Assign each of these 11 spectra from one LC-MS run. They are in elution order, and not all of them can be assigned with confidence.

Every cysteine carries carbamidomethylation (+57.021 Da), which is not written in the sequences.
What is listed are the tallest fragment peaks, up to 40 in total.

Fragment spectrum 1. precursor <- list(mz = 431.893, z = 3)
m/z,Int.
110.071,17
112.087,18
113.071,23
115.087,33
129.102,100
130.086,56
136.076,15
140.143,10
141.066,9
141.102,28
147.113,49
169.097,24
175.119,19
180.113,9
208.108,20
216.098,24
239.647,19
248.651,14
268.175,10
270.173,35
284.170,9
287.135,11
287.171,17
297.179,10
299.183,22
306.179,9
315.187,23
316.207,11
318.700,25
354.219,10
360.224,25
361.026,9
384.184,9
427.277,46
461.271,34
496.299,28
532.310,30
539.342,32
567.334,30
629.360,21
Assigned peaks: y1 +K at 147.11; y4 +GGV at 360.22; y5 +T at 461.27; y6 +A at 532.31; y7 +P at 629.36; y7 2+ at 315.19; b3 +AAR at 299.18; b4 +K at 427.28; y1-H2O at 129.10; y1-NH3 at 130.09; y7-H2O 2+ at 306.18; b5-H3PO4 at 496.30; b5-H3PO4 2+ at 248.65; b6-H3PO4 at 567.33; b6-H3PO4 2+ at 284.17; a2 at 115.09; internal AP-CO at 141.10; internal AP at 169.10; internal TGG at 216.10; internal ATGG at 287.14; imm R-NH3 at 112.09
Peptide call: AARKS[+79.9663]APATGGVK [0.99]
Precursor neutral mass: 1292.657 Da

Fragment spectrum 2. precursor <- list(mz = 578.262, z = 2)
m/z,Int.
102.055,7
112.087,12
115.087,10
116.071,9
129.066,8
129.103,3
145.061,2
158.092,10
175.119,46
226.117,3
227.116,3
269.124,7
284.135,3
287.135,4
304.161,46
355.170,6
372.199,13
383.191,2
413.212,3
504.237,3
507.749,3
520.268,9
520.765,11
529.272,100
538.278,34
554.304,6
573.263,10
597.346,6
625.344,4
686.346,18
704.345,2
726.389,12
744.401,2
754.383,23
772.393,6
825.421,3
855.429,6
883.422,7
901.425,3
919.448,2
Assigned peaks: y1 +R at 175.12; y2 +E at 304.16; y4 +AE at 504.24; b2 +AG at 129.07; b4 +SR at 372.20; y1-NH3 at 158.09; y2-NH3 at 287.14; y5-H3PO4 at 573.26; y6-H3PO4 at 686.35; b4-NH3 at 355.17; b6-H3PO4 at 554.30; b7-H3PO4 at 625.34; b8-H3PO4 at 754.38; b9-H3PO4 at 883.42; prec-H3PO4 2+ at 529.27; internal GS at 145.06; imm E at 102.06; imm R-NH3 at 112.09
Peptide call: AGSRLS[+79.9663]AEER [0.98]
From protein: Syntaxin-12 (STX12, Q86Y82); Precursor neutral mass: 1154.509 Da

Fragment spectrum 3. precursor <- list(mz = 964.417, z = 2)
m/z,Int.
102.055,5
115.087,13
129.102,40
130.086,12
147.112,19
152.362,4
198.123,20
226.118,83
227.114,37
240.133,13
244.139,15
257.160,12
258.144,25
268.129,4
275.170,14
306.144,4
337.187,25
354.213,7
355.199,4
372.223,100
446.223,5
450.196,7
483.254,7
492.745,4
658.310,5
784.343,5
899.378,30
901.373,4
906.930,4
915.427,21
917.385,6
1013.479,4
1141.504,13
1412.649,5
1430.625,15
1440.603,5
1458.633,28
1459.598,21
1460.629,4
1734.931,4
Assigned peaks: y1 +K at 147.11; y2 +Q at 275.17; y3 +P at 372.22; b2 +SR at 244.14; b6 at 658.31; y1-H2O at 129.10; y1-NH3 at 130.09; y2-H2O at 257.16; y2-NH3 at 258.14; y3-H2O at 354.21; y3-NH3 at 355.20; y4-H2O at 483.25; b2-NH3 at 227.11; b9-H3PO4 at 899.38; b9-H3PO4 2+ at 450.20; b11-H3PO4 at 1141.50; b14-H3PO4 at 1458.63; prec-H3PO4 2+ at 915.43; internal PQ-CO at 198.12; internal PQ at 226.12; imm E at 102.06
Peptide call: SRPTSEGS[+79.9663]DIESTEPQK [0.90]
From protein: La-related protein 7 (LARP7, Q4G0J3); Precursor neutral mass: 1926.819 Da

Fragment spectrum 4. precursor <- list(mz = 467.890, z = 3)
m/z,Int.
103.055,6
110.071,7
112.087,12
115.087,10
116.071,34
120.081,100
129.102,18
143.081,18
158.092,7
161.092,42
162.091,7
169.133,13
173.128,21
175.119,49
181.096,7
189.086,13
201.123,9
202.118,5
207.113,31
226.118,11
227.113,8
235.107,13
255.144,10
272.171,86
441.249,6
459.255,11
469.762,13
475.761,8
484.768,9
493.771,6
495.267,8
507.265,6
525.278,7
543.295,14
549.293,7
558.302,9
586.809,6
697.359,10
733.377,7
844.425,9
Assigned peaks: y1 +R at 175.12; y2 +P at 272.17; b2 +TS at 189.09; y1-NH3 at 158.09; y2-NH3 at 255.14; y5-H3PO4 at 525.28; y8-H3PO4 2+ at 441.25; y9-H3PO4 2+ at 484.77; y10-H3PO4 2+ at 558.30; a2 at 161.09; internal SL-CO at 173.13; internal SL at 201.12; internal SF-CO at 207.11; internal SF at 235.11; imm R-NH3 at 112.09; imm F at 120.08
Peptide call: TSFSLSRPSS[+79.9663]PR [0.45]; or TSFSLS[+79.9663]RPSSPR [0.35]; or TSFS[+79.9663]LSRPSSPR [0.10]; or TSFSLSRPS[+79.9663]SPR [0.05]
The site of the modification is ambiguous.
From protein: RNA exonuclease 1 homolog (REXO1, Q8N1G1); Precursor neutral mass: 1400.648 Da

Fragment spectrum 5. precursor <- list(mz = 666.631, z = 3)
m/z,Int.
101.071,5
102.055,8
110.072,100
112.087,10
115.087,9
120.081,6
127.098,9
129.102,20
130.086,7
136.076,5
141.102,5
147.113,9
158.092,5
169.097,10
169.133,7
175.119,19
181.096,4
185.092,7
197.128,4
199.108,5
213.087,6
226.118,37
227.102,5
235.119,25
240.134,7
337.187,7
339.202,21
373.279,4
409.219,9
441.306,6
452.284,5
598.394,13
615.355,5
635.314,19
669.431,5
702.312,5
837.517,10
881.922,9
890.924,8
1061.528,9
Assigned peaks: y1 +R at 175.12; y3 +SF at 409.22; y5 +PE at 635.31; y9 at 1061.53; b2 +HP at 235.12; y1-NH3 at 158.09; y15-H3PO4 2+ at 881.92; internal PS at 185.09; internal EP-CO at 199.11; internal EP at 227.10; imm E at 102.06; imm H at 110.07; imm R-NH3 at 112.09; imm F at 120.08; imm Y at 136.08
Peptide call: HPSYRS[+79.9663]EPSLEPESFR [0.40]; or HPS[+79.9663]YRSEPSLEPESFR [0.40]; or HPSY[+79.9663]RSEPSLEPESFR [0.05]
The site of the modification is ambiguous.
From protein: Palmitoyltransferase ZDHHC5 (ZDHHC5, Q9C0B5); Precursor neutral mass: 1996.871 Da

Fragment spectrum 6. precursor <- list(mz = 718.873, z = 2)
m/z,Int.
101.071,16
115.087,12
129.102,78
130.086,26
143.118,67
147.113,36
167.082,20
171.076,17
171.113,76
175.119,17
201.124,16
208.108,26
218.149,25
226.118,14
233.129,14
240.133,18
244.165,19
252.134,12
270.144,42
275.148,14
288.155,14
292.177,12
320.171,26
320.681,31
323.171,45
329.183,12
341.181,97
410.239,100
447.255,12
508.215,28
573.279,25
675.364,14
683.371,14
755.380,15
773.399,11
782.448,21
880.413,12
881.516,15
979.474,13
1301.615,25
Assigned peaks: y1 +K at 147.11; y2 +P at 244.17; y4 +PS[+79.9663] at 508.22; y8 at 880.41; b2 +AV at 171.11; y1-H2O at 129.10; y1-NH3 at 130.09; y4-H3PO4 at 410.24; y7-H3PO4 at 683.37; y9-H3PO4 at 881.52; b3-H2O at 240.13; b4-H2O at 341.18; a2 at 143.12; internal TV at 201.12; internal TAP-H2O at 252.13; internal TAP at 270.14; internal VST at 288.16
Peptide call: AVSTVVVTTAPS[+79.9663]PK [0.98]
From protein: Nuclear factor related to kappa-B-binding protein (NFRKB, Q6P4R8); Precursor neutral mass: 1435.731 Da

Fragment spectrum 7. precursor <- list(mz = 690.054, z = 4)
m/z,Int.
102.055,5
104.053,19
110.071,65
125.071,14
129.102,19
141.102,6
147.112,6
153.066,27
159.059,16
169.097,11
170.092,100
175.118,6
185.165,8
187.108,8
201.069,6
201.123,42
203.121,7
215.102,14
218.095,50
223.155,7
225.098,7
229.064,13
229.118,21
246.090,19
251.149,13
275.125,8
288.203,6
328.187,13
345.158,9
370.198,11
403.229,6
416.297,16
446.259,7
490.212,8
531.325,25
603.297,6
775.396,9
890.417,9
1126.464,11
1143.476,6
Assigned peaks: y1 +K at 147.11; y3 +RL at 416.30; y4 +D at 531.33; y6 +ED at 775.40; y7 +D at 890.42; b2 +NM at 246.09; b3 +V at 345.16; y1-H2O at 129.10; b2-NH3 at 229.06; a2 at 218.10; internal VDL at 328.19; internal NTHH at 490.21; imm E at 102.06; imm M at 104.05; imm H at 110.07
Peptide call: NMVDLVNTHHLHS[+79.9663]SSDDEDDRLK [0.30]; or NMVDLVNTHHLHSS[+79.9663]SDDEDDRLK [0.25]; or NMVDLVNTHHLHSSS[+79.9663]DDEDDRLK [0.20]; or NMVDLVNT[+79.9663]HHLHSSSDDEDDRLK [0.10]
The site of the modification is ambiguous.
From protein: Serine/threonine-protein phosphatase 6 regulatory subunit 1 (PPP6R1, Q9UPN7); Precursor neutral mass: 2756.187 Da

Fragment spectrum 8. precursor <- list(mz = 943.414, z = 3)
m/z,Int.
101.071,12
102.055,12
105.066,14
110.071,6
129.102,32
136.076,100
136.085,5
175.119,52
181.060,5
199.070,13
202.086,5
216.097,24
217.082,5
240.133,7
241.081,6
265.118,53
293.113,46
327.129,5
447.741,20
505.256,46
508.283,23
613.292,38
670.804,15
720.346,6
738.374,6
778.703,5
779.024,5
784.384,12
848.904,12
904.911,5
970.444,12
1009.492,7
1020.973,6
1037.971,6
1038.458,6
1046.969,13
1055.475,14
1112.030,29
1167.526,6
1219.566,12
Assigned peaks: y1 +R at 175.12; y4 +GYL at 508.28; y6 +TE at 738.37; y7 2+ +R at 447.74; y8 +D at 1009.49; y8 2+ at 505.26; y10 2+ +TD at 613.29; y11 2+ +D at 670.80; y12 2+ +V at 720.35; y13 2+ +K at 784.38; y14 2+ +E at 848.90; y16 2+ +NE at 970.44; y17 2+ +T at 1020.97; b2 +YE at 293.11; y15-NH3 2+ at 904.91; y18-H3PO4 2+ at 1055.48; y19-H3PO4 2+ at 1112.03; y21-H3PO4 2+ at 1219.57; a2 at 265.12; internal ES-H2O at 199.07; internal SQ at 216.10; internal ES at 217.08; imm Q at 101.07; imm E at 102.06; imm Y at 136.08
Peptide call: YESQLS[+79.9663]TNEEKVDTDDRTEGYLR [0.95]
From protein: Zinc transporter ZIP6 (SLC39A6, Q13433); Precursor neutral mass: 2827.220 Da

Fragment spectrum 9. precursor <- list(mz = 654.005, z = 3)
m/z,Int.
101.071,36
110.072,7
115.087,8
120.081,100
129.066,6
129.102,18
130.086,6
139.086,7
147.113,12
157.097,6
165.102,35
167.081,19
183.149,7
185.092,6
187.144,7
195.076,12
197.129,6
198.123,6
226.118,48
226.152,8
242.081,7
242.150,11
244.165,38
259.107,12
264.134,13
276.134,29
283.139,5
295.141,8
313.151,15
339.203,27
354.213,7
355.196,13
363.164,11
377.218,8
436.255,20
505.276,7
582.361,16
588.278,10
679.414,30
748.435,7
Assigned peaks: y1 +K at 147.11; y2 +P at 244.17; y5 +PLQ at 582.36; y6 +P at 679.41; b2 +FQ at 276.13; b3 +S at 363.16; b5 +PQ at 588.28; y1-H2O at 129.10; y1-NH3 at 130.09; y3-H2O at 354.21; y3-NH3 at 355.20; y7-H3PO4 at 748.44; b2-NH3 at 259.11; internal SP-CO at 157.10; internal SP-H2O at 167.08; internal SP at 185.09; internal PQ-CO at 198.12; internal PQ at 226.12; internal QI at 242.15; internal QSP-H2O at 295.14; internal QSP at 313.15; internal PQI at 339.20; internal PPLQ at 436.26; imm Q at 101.07; imm F at 120.08
Peptide call: FQSPQIQATIS[+79.9663]PPLQPK [0.90]; or FQSPQIQAT[+79.9663]ISPPLQPK [0.05]
The site of the modification is ambiguous.
From protein: ATP-dependent RNA helicase DHX29 (DHX29, Q7Z478); Precursor neutral mass: 1958.993 Da

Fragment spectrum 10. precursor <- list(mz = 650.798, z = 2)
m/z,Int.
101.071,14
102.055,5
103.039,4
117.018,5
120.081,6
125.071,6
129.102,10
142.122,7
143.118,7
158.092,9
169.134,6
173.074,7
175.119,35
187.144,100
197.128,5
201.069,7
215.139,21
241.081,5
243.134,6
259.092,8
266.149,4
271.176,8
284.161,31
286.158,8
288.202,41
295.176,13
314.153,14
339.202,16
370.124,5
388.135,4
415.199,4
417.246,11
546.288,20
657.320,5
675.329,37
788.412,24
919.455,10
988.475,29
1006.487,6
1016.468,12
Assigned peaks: y1 +R at 175.12; y2 +I at 288.20; y3 +E at 417.25; y4 +E at 546.29; y5 +E at 675.33; y6 +I at 788.41; y7 +M at 919.46; b2 +TL at 215.14; y1-NH3 at 158.09; y2-NH3 at 271.18; y8-H3PO4 at 988.48; b2-H2O at 197.13; b3-H3PO4 at 284.16; b4-H3PO4 at 415.20; a2 at 187.14; internal EE-H2O at 241.08; internal IE at 243.13; internal EE at 259.09; internal EEE-H2O at 370.12; internal EEE at 388.14; imm E at 102.06
Peptide call: TLS[+79.9663]MIEEEIR [0.95]
From protein: PALM2-AKAP2 fusion protein (PALM2AKAP2, Q9Y2D5); Precursor neutral mass: 1299.581 Da

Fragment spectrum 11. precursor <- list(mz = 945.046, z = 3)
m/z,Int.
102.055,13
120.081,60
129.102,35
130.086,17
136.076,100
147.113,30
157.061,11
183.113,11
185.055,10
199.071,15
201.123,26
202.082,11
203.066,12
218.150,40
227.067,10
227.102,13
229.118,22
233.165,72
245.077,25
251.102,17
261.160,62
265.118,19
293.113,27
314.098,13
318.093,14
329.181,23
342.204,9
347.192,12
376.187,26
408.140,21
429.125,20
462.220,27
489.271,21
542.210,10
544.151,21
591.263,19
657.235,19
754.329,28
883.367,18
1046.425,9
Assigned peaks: y1 +K at 147.11; y2 +A at 218.15; y3 +E at 347.19; y4 +D at 462.22; y5 +E at 591.26; y6 +Y at 754.33; y7 +E at 883.37; y8 +Y at 1046.43; b2 +IF at 261.16; b4 +LD at 489.27; y1-H2O at 129.10; y1-NH3 at 130.09; y2-NH3 at 201.12; y3-H2O at 329.18; a2 at 233.17; internal ED-H2O at 227.07; internal LD at 229.12; internal ED at 245.08; internal YE-CO at 265.12; internal YE at 293.11; internal LDL at 342.20; internal FLD at 376.19; internal DYE at 408.14; imm E at 102.06; imm F at 120.08; imm Y at 136.08
Peptide call: IFLDLDTDDDLNS[+79.9663]DDYEYEDEAK [0.80]; or IFLDLDT[+79.9663]DDDLNSDDYEYEDEAK [0.10]
The site of the modification is ambiguous.
From protein: Ubiquitin carboxyl-terminal hydrolase 13 (USP13, Q92995); Precursor neutral mass: 2832.116 Da

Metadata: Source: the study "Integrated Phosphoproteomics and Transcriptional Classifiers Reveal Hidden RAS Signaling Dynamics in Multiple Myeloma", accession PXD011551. organism=Homo sapiens. Conditions of this sample: health: multiple myeloma; strain: MM.1S; extract: phosphopeptide enrichment (Fe3+-IMAC). The enzyme used for digestion was trypsin. Data were collected with HCD fragmentation on Q Exactive Plus.